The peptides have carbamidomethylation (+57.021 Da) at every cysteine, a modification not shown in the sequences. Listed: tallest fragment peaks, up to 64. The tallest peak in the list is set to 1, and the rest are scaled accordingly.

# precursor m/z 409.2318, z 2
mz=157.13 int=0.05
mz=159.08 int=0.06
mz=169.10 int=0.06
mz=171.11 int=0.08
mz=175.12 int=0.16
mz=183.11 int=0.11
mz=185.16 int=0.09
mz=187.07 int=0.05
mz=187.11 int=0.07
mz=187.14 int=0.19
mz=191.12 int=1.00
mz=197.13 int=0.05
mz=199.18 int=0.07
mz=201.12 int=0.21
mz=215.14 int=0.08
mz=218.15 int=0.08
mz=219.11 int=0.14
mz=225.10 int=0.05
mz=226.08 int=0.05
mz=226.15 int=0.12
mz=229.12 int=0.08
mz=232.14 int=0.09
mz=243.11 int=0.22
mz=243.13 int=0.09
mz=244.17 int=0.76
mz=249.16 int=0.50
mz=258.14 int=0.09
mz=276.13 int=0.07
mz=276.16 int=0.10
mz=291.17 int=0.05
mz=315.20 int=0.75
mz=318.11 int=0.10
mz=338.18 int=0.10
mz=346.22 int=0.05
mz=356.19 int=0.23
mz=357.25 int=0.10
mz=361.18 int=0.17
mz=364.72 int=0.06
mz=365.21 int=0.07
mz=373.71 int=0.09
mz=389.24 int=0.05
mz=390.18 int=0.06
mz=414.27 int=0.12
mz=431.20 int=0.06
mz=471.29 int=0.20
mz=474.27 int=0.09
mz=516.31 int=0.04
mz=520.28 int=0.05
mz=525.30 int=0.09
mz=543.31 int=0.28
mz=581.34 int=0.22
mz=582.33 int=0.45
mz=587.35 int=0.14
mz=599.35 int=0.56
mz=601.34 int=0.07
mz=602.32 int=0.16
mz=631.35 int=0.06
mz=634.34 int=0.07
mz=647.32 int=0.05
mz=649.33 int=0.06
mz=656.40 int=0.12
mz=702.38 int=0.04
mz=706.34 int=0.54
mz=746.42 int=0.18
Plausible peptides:
  AFQNLPK (0.99)
PTMs: none; Calculated mass: 816.4494 Da; Precursor mass error: -0.4 ppm; Bonds covered: 5 of 6; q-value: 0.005; From protein: Rhodanese domain-containing protein (aq_477, O66774); Location: 54-60; Precursor neutral mass: 816.449 Da; Specificity: one end was not made by the enzyme; Order not fixed by the main ion series: P6-K7
What each peak is:
244.17: y(2)+
357.25: y(3)+
471.29: y(4)+
599.35: y(5)+
746.42: y(6)+
373.71: y(6)++
219.11: b(2)+
226.15: y(2)-H2O+
582.33: y(5)-NH3+
191.12: a(2)+
356.19: int. QNL
390.18: int. FQN

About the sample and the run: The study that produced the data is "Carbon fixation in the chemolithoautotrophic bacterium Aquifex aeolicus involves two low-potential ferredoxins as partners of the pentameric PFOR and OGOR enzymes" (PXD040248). Sample: Aquifex aeolicus. The protein sample was treated with trypsin for digestion. Measured on Q Exactive (HCD).